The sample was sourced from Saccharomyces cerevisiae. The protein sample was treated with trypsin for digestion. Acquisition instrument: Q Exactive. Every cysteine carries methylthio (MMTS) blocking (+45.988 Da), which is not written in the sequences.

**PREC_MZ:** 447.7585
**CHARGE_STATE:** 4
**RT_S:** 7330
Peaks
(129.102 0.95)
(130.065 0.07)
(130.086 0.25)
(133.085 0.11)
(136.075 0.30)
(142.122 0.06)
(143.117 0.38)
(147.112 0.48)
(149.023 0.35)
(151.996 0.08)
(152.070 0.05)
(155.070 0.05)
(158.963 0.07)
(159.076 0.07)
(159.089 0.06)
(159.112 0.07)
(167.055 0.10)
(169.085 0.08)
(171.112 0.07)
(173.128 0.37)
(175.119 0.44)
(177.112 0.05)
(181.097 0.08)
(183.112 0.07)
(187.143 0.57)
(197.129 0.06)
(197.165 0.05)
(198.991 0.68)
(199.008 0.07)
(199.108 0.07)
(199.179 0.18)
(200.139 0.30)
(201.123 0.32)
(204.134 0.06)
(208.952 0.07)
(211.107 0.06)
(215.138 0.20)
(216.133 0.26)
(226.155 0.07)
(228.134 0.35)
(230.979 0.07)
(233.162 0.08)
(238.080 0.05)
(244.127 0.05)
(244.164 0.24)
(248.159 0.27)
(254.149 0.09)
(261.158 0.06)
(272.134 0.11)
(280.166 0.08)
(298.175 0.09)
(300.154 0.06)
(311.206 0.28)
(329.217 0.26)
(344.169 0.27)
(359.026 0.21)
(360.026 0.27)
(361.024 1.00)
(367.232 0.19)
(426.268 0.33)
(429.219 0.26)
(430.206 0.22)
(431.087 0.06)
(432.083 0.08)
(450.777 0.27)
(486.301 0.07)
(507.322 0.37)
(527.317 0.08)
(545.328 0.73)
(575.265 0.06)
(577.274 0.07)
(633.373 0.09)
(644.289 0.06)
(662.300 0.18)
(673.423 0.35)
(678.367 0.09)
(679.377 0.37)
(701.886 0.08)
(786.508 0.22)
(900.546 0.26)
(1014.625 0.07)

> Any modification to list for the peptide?
No, none to report.

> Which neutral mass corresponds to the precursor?
1787.005 Da [(m/z − 1.00728) × 4].

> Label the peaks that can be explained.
[(129.10, "y1-H2O"), (545.33, "y5"), (147.11, "y1"), (507.32, "y9++"), (673.42, "y6"), (426.27, "b4"), (311.21, "b3-H2O"), (450.78, "y8++"), (248.16, "y2"), (329.22, "b3"), (900.55, "y8"), (216.13, "b2"), (130.09, "y1-NH3"), (786.51, "y7"), (662.30, "b6"), (298.18, "PTV internal"), (527.32, "y5-H2O"), (280.17, "PTV-H2O internal"), (199.11, "b2-NH3"), (575.27, "b5"), (644.29, "b6-H2O")]

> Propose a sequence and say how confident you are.
SKLPCSILNIKPTVTK (very high)